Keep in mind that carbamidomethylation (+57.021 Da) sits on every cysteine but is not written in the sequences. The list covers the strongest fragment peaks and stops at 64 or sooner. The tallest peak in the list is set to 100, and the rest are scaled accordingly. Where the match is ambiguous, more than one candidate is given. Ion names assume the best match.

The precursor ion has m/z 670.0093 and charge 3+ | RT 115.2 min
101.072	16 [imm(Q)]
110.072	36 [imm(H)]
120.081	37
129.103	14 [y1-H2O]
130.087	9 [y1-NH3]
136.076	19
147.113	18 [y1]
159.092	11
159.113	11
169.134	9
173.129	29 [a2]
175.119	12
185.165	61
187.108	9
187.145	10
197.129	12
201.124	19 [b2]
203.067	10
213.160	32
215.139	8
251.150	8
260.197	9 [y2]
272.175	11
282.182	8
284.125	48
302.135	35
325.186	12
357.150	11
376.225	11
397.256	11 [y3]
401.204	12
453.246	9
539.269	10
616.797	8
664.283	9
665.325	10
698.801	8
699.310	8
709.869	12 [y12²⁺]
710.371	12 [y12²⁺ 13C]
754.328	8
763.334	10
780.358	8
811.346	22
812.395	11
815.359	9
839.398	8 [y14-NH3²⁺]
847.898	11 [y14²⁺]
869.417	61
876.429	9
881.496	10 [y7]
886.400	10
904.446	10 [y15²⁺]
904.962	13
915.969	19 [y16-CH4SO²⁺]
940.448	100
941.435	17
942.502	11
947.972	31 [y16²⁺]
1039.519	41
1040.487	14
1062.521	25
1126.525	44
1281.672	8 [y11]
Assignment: ISIEM[Oxidation]HGTLEDQLQHLK
Reliability: near certain, 99%
Formula: C86H142N24O29S
Share of listed intensity explained: 24%
Backbone bonds with an ion: 9 of 16
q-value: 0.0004
Measured neutral mass: 2007.006 Da
Residues the ladder does not order: E4-M5, G7-E10, D11-Q14

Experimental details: Sample conditions: organism: Gallus gallus; fraction: high-pH fraction 7. The protease used was trypsin. Spectra were recorded on Q Exactive using HCD fragmentation.